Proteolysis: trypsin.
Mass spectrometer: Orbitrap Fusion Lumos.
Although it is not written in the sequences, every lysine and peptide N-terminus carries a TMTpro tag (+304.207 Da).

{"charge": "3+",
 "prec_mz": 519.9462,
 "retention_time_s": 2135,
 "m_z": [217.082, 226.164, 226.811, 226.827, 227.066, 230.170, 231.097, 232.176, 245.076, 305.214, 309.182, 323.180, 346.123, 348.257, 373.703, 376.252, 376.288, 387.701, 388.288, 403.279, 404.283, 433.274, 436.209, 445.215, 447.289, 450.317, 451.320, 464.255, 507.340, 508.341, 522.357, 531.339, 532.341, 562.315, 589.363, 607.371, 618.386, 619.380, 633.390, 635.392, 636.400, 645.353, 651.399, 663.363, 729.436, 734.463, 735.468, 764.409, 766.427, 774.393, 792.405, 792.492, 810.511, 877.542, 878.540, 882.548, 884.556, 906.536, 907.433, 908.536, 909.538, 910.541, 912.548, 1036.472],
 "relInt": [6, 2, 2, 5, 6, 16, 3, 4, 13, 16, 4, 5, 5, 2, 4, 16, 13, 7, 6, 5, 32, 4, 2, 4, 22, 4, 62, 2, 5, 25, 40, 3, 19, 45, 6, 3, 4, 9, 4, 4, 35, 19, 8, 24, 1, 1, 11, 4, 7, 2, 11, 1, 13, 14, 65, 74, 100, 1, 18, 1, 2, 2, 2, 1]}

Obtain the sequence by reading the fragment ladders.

Precursor at m/z 519.9462 and 3+, hence neutral mass 1556.817 Da.

With water plus a proton (19.018) as the starting point, the y ladder from the C-terminus reads:
y1 451.320: +432.302 = K(+304.21)
y2 522.357: +71.037 = A
y3 651.399: +129.042 = E
y4 766.427: +115.028 = D
Interval from the last y ion to the full peptide (MH+): 791.40 = unidentified residues

Series: b; read from: N-terminus; start: a proton (1.007):
b1 376.252: +375.245 = A with the terminal +304.21
b2 447.289: +71.037 = A
b3 562.315: +115.026 = D
b4 663.363: +101.048 = T
b5 792.405: +129.042 = E
b6 907.433: +115.028 = D
b7 1036.472: +129.039 = E
Delta mass, final b ion to full peptide (MH+ minus water): 503.34 = a mass that would fit A + K(+304.21)

Peptide: AADTEDEAK | calculated mass: 1556.818 Da.

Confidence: firm, 99%
What each peak is:
  226.164 y1²⁺
  305.214 whole tag
  346.123 DTE internal
  348.257 a1
  376.252 b1
  447.289 b2
  451.320 y1
  522.357 y2
  562.315 b3
  633.390 y3-H2O
  645.353 b4-H2O
  651.399 y3
  663.363 b4
  764.409 a5
  766.427 y4
  774.393 b5-H2O
  792.405 b5
  907.433 b6
  1036.472 b7